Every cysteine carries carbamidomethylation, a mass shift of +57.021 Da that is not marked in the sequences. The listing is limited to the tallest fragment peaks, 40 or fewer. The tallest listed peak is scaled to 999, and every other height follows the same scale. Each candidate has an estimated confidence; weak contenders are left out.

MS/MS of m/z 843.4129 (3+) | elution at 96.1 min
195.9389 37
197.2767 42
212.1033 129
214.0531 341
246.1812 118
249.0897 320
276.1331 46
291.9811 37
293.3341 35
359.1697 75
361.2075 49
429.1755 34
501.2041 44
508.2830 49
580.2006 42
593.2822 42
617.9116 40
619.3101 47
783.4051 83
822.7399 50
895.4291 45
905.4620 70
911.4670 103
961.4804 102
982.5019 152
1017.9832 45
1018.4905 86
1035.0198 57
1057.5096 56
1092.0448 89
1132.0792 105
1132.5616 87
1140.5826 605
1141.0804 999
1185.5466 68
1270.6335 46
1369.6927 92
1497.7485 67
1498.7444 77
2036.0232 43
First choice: TM(+15.99)PNFIERDGQQLAQFQFDVK (prob. 99%)
Mods: oxidation on M2 | Theoretical neutral mass: 2527.2166 Da | Mass error: +0.1 ppm | Bonds covered: 10 of 20 | From protein: HSP20-1 (RvY_01018-1, A0A1D1UF75) | Residues: 79-99 | Observed mass: 2527.217 Da | Order not shown by the fragments: T1-M2, I6-L13, F16-Q17, V20-K21
Fragment matches: 212.10 internal-PN, 246.18 y2, 249.09 b2, 276.13 internal-QF, 359.17 internal-PNF, 361.21 y3, 429.18 internal-DGQQ, 508.28 y4, 619.31 y5-NH3, 783.41 y6, 911.47 y7, 961.48 y16(2+), 982.50 y8, 1035.02 y17(2+), 1092.04 y18(2+), 1132.08 y19-NH3(2+), 1140.58 y19(2+), 1141.08 y19(2+) isotope

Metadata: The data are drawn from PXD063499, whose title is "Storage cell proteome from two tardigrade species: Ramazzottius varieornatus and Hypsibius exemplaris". Organisms in this study: Ramazzottius varieornatus and Hypsibius exemplaris. Two tardigrade species with different desiccation tolerance were compared by proteomics of their isolated storage cells, aiming to identify protein differences that could explain the tolerance disparity. Storage cells were isolated from starved adult animals of each species. Sample conditions: material: storage cells; treatment: starved 48 h. Digest: trypsin. Note that the data were acquired on Orbitrap Exploris 480 with HCD fragmentation.